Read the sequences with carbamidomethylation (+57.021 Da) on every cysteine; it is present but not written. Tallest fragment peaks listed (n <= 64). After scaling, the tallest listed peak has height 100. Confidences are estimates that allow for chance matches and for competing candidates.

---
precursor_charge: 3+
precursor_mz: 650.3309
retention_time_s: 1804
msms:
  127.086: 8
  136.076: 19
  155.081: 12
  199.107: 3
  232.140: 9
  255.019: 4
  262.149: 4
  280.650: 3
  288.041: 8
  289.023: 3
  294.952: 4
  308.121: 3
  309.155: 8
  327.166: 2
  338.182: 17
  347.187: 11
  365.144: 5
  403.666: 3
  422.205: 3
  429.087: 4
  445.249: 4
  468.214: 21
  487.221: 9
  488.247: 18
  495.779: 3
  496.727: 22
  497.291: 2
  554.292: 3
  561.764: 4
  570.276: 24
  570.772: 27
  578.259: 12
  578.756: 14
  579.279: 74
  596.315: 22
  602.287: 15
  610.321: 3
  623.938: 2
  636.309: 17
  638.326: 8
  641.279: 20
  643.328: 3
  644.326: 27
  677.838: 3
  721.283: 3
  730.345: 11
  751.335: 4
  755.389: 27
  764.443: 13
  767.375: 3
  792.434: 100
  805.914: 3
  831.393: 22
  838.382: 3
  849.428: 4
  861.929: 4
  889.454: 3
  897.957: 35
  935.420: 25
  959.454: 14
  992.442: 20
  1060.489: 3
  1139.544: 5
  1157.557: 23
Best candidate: RGPPSTPVPTQTQNPESR (99%)
Mass error: -2.8 ppm
Protein: Protein cordon-bleu (COBL, O75128)
Location: 789-806
Peaks accounted for: 127.086: int(GP-CO); 155.081: int(GP); 199.107: int(TP); 262.149: y_2; 309.155: int(PTQ-H2O); 327.166: int(PTQ); 338.182: b_7-H2O++; 347.187: b_7++; 445.249: b_9++; 488.247: y_4; 495.779: b_10++; 570.276: y_10-H2O++; 570.772: y_10-NH3++; 579.279: y_10++; 596.315: b_6; 602.287: y_5; 610.321: b_12++; 644.326: prec-H2O+++; 730.345: y_6; 764.443: a_8; 792.434: b_8; 831.393: y_7; 959.454: y_8; 1060.489: y_9; 1139.544: y_10-H2O; 1157.557: y_10

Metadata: Taxon: Homo sapiens. Peptide fragmentation: HCD.